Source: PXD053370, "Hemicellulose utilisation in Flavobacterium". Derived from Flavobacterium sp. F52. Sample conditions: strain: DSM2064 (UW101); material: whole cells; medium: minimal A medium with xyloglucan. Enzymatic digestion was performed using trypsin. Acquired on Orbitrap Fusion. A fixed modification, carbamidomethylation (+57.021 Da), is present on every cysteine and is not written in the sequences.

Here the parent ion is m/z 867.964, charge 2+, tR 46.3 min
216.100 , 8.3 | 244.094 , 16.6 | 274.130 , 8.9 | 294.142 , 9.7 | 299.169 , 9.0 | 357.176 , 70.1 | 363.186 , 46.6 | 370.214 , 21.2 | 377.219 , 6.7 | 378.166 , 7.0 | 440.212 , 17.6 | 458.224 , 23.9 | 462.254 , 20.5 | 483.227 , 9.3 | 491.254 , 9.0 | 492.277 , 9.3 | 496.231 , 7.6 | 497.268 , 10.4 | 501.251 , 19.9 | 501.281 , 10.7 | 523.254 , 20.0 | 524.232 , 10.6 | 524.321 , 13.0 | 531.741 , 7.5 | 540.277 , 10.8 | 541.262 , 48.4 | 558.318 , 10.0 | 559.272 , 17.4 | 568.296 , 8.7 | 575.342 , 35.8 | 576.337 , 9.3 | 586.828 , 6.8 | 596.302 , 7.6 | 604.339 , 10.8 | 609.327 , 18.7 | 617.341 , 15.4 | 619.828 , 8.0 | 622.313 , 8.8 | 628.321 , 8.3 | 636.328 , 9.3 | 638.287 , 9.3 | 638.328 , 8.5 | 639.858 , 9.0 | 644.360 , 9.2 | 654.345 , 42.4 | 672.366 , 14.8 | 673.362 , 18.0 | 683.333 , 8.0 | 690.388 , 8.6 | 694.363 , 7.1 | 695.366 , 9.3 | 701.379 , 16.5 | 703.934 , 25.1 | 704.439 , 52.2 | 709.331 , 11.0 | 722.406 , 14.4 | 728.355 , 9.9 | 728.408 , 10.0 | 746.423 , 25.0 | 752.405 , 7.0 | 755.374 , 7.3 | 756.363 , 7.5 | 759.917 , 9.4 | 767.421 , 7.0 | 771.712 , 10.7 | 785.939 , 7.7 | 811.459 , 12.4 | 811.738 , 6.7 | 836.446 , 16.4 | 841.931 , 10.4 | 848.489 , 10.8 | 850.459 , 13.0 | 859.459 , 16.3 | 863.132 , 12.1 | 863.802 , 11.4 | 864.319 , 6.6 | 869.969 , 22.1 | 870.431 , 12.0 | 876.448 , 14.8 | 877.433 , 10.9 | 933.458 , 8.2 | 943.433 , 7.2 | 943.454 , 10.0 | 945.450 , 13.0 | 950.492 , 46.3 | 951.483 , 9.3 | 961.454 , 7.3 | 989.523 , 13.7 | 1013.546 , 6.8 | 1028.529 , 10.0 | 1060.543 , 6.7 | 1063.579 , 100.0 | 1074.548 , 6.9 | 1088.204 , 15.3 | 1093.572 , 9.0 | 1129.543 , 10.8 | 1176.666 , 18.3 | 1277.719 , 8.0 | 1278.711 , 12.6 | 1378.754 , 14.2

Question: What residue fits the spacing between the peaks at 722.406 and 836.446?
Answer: A difference of 114.040 is observed; it matches asparagine (N), residue mass 114.043.

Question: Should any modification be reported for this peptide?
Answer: None to report.

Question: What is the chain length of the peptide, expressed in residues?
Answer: Residue count: 15.

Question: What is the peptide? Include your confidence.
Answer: NEITTILNNFLVDTK, probability 99%

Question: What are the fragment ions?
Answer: a2 216.100; b2 244.094; b3 357.176; y3 363.186; b4-H2O 440.212; b4 458.224; y4 462.254; b5-H2O 541.262; y5-NH3 558.318; b5 559.272; y5 575.342; b6-H2O 654.345; y6 722.406; y13++ 746.423; b7-H2O 767.421; y7 836.446; precursor-NH3++ 859.459; y8-NH3 933.458; y8 950.492; y9 1063.579; y10 1176.666; y11 1277.719; y12 1378.754

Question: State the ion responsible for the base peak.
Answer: The peak at m/z 1063.579 is assigned to y9, which represents the last 9 residues (LNNFLVDTK), charge 1+.